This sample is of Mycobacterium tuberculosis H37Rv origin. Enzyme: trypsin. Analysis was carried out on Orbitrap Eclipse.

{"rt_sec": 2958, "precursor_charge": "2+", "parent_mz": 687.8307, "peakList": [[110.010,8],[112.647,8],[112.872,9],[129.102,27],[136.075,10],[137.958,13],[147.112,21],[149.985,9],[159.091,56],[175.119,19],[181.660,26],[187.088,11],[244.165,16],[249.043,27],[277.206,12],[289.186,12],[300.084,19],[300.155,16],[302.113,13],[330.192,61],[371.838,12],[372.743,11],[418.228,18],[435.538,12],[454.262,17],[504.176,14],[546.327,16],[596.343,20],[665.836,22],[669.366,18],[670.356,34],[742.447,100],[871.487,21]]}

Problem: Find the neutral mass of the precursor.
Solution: Neutral mass: 1373.647 Da; formula: (m/z − 1.00728) × 2.

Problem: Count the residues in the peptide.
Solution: 12 residues long.

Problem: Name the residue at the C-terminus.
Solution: Lysine, written K.

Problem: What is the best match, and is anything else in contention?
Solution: DSDWEPVKEAAK (near certain)

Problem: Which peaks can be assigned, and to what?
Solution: 129.102: y1-H2O, 147.112: y1, 159.091: immonium W, 289.186: y3, 300.084: b3-H2O, 418.228: y4, 454.262: internal EPVK, 504.176: b4, 546.327: y5, 596.343: internal PVKEAA, 742.447: y7, 871.487: y8

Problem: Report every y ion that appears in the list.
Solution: y1, y3, y4, y5, y7 and y8.